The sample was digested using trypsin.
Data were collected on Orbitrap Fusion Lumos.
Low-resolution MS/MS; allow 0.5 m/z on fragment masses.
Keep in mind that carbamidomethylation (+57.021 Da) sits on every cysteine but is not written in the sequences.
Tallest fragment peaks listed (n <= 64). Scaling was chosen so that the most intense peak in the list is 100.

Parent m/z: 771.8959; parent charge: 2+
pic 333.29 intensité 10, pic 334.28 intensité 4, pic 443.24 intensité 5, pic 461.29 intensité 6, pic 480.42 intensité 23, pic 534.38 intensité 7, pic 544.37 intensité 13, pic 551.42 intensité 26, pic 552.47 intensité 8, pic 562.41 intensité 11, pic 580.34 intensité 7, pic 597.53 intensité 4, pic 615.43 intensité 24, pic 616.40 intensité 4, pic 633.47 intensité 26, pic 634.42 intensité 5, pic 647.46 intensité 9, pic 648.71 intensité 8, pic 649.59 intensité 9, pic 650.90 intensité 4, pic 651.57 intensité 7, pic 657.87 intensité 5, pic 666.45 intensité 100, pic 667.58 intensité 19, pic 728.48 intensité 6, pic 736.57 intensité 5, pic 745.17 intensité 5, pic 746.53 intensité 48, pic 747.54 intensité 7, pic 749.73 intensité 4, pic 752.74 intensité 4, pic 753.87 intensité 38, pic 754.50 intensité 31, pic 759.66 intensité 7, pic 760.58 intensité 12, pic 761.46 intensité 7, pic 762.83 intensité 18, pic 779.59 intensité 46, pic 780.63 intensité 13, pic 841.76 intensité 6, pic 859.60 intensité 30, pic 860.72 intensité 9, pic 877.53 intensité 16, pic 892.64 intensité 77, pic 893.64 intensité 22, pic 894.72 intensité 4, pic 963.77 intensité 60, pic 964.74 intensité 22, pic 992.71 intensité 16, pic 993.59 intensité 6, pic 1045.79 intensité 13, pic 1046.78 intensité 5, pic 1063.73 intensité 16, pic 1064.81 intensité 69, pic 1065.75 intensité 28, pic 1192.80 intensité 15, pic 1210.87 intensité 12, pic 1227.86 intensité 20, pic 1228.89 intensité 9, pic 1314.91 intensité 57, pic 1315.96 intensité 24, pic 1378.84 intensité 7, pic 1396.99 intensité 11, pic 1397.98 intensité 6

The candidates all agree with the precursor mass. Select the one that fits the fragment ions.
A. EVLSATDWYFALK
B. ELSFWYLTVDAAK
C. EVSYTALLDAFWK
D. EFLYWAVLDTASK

C (EVSYTALLDAFWK).

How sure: 0.99
Fragment ions:
m/z 333.29: y(2)
m/z 461.29: b(4)-H2O
m/z 480.42: y(3)
m/z 534.38: y(4)-NH3
m/z 551.42: y(4)
m/z 562.41: b(5)-H2O
m/z 580.34: b(5)
m/z 633.47: b(6)-H2O
m/z 634.42: b(6)-H2O isotope
m/z 651.57: b(6)
m/z 666.45: y(5)
m/z 667.58: y(5) isotope
m/z 736.57: a(7)
m/z 746.53: b(7)-H2O
m/z 779.59: y(6)
m/z 780.63: y(6) isotope
m/z 859.60: b(8)-H2O
m/z 860.72: b(8)-H2O isotope
m/z 877.53: b(8)
m/z 892.64: y(7)
m/z 893.64: y(7) isotope
m/z 963.77: y(8)
m/z 964.74: y(8) isotope
m/z 992.71: b(9)
m/z 993.59: b(9) isotope
m/z 1045.79: b(10)-H2O
m/z 1063.73: b(10)
m/z 1064.81: y(9)
m/z 1065.75: y(9) isotope
m/z 1192.80: b(11)-H2O
m/z 1210.87: b(11)
m/z 1227.86: y(10)
m/z 1228.89: y(10) isotope
m/z 1314.91: y(11)
m/z 1315.96: y(11) isotope
m/z 1378.84: b(12)-H2O
m/z 1396.99: b(12)
m/z 1397.98: b(12) isotope